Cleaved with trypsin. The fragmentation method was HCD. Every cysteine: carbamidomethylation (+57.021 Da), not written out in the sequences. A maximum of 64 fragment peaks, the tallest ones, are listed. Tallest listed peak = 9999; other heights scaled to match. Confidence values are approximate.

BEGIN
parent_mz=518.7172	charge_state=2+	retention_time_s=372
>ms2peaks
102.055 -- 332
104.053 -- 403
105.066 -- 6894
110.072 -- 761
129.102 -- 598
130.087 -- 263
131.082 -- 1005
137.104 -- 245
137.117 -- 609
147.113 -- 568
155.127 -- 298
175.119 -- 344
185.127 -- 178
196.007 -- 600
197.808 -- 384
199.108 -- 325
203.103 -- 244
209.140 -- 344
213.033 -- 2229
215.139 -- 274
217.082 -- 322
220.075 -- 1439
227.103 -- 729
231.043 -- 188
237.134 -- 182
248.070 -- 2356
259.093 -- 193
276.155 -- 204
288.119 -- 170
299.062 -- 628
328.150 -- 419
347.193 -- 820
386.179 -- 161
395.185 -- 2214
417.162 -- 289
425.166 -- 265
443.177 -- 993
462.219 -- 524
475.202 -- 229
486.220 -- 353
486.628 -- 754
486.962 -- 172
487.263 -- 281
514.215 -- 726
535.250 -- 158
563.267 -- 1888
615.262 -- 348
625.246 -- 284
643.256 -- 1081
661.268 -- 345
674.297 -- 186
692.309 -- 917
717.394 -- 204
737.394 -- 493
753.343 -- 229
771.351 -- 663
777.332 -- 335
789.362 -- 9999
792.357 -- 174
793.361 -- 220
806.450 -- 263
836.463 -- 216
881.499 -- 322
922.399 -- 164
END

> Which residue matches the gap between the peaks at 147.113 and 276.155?
The gap is 129.042, which matches glutamate (E), residue mass 129.043.

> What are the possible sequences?
1) SCPETDAEK, 99%

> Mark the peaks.
102.055 immonium E, 129.102 y1-H2O, 130.087 y1-NH3, 147.113 y1, 199.108 internal PE-CO, 217.082 internal TD, 220.075 a2, 227.103 internal PE, 248.070 b2, 276.155 y2, 288.119 internal TDA, 328.150 internal PET, 347.193 y3, 386.179 y7-H2O++, 395.185 y7++, 417.162 internal ETDA, 443.177 internal PETD, 462.219 y4, 475.202 y8++, 514.215 internal PETDA, 563.267 y5, 643.256 internal PETDAE, 674.297 y6-H2O, 692.309 y6, 771.351 y7-H2O, 789.362 y7

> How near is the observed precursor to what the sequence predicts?
Calculated m/z 518.7162 implies an error of +1.9 ppm.

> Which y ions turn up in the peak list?
y1, y2, y3, y4, y5, y6, y7 and y8.

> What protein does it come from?
Peroxisomal carnitine O-octanoyltransferase (CROT, Q9UKG9), residues 583 to 591.